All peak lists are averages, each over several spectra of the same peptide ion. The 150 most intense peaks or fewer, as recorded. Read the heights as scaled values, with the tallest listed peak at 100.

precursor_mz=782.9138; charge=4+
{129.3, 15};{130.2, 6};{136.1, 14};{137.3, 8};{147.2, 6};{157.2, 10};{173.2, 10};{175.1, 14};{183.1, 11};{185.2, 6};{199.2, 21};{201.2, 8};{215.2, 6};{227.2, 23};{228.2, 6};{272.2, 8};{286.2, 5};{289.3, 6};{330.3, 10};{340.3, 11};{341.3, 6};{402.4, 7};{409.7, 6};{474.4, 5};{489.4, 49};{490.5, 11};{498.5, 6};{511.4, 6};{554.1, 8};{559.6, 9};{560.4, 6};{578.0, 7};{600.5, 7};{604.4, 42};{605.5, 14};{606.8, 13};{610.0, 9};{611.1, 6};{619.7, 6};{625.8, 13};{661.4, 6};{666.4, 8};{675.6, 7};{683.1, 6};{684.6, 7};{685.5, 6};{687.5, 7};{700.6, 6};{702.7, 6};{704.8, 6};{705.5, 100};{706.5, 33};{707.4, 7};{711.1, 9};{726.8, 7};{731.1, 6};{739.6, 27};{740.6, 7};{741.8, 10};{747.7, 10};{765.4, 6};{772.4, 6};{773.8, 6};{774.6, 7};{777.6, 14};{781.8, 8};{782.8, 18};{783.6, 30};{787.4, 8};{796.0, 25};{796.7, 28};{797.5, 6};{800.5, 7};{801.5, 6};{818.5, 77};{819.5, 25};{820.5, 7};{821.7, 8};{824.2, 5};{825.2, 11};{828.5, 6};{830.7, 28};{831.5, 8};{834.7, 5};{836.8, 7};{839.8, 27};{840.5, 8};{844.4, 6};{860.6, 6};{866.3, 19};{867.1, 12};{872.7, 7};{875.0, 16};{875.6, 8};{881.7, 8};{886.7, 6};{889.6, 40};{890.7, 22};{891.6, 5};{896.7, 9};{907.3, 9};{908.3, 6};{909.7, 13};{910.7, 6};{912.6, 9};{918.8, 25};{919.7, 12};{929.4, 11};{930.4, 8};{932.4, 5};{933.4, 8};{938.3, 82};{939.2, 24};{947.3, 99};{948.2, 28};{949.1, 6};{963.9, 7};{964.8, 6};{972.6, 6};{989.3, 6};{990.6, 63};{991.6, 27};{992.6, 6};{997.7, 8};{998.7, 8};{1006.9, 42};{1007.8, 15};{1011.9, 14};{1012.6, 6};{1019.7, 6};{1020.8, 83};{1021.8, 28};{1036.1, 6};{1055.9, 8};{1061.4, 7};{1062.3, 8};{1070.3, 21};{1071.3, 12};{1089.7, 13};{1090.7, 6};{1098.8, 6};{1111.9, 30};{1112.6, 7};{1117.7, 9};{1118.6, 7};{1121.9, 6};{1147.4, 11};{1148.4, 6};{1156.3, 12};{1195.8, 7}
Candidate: ILLLNGSHDRETAGLSASGFVTAITDSLNR (99%)
Calculated mass: 3127.6262 Da
Bond coverage: 17 of 29
Residues whose order the peaks leave open: L4-A13, A17-S18
Interpreted peaks: 705.5 [y6+] | 947.3 [b19++] | 1020.8 [b20++] | 938.3 [b19-H2O++] | 818.5 [y7+] | 990.6 [y9+] | 489.4 [y4+] | 604.4 [y5+] | 889.6 [y8+] | 706.5 [y6+ isotope] | 1111.9 [b22-H2O++] | 830.7 [b16-H2O++ or b8-H2O+] | 739.6 [b14++] | 839.8 [b16++] | 991.6 [y9+ isotope] | 819.5 [y7+ isotope] | 918.8 [b18++] | 796.0 [b15++] | 1070.3 [b21++] | 199.2 [a2+] | 605.5 [y5+ isotope] | 175.1 [y1+] | 909.7 [b18-H2O++] | 1089.7 [y10+] | 1156.3 [b23++] | 490.5 [y4+ isotope] | 1147.4 [b23-H2O++] | 340.3 [b3+] | 157.2 [y1-H2O+] | 711.1 [b13++] | 402.4 [y3+] | 800.5 [y7-H2O+] | 289.3 [y2+] | 1090.7 [y10+ isotope] | 972.6 [y9-H2O+]

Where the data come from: The sample comes from Zea mays. Note that fragmentation was by HCD. Low-resolution MS/MS; allow 0.5 m/z on fragment masses.